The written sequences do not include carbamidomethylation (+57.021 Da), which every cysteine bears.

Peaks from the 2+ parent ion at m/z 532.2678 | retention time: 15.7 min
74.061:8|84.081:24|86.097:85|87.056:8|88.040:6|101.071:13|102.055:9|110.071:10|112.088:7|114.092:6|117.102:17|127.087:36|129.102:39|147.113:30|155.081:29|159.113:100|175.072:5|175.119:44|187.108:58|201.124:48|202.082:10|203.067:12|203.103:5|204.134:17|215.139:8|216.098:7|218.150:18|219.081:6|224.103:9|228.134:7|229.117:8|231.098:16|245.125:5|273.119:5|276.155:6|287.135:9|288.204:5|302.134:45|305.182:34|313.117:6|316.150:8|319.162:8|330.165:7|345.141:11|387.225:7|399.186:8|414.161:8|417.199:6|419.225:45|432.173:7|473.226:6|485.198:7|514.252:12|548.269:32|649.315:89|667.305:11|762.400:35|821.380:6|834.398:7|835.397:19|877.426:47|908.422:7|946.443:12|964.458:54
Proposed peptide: VSDITENSAK, firm, 99%
Elemental formula: C43H74N12O19 | Calculated monoisotopic mass: 1062.5193 Da | Mass error: +1.6 ppm | Share of listed intensity explained: 73% | Bond coverage: 9 of 9 | Protein's organism: Canis lupus
Peaks accounted for: 74.061 is immonium T, 84.081 is immonium K-NH3, 86.097 is immonium L/I, 87.056 is immonium N, 88.040 is immonium D, 102.055 is immonium E, 129.102 is y1-H2O, 147.113 is y1, 159.113 is a2, 175.072 is SD-CO internal, 187.108 is b2, 201.124 is y2-NH3, 202.082 is NS internal, 203.067 is SD internal, 203.103 is TE-CO internal, 215.139 is IT internal, 218.150 is y2, 229.117 is DI internal, 231.098 is TE internal, 273.119 is NSA internal, 302.134 is b3, 305.182 is y3, 316.150 is SDI internal, 330.165 is DIT internal, 345.141 is TEN internal, 417.199 is SDIT internal, 419.225 is y4, 432.173 is TENS internal, 548.269 is y5, 649.315 is y6, 762.400 is y7, 877.426 is y8, 946.443 is y9-H2O, 964.458 is y9

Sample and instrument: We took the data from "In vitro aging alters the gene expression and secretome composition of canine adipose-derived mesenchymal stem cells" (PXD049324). The biological material was derived from Canis lupus familiaris. Recorded for this sample: strain: adipose-derived mesenchymal stem cells; material: secretome (conditioned culture medium); health: healthy donor; medium: serum-free DMEM low glucose, 48 h; extract: TCA/deoxycholate protein precipitation, trypsin digest. Enzyme used for proteolysis: trypsin. MS instrument: Q Exactive Plus.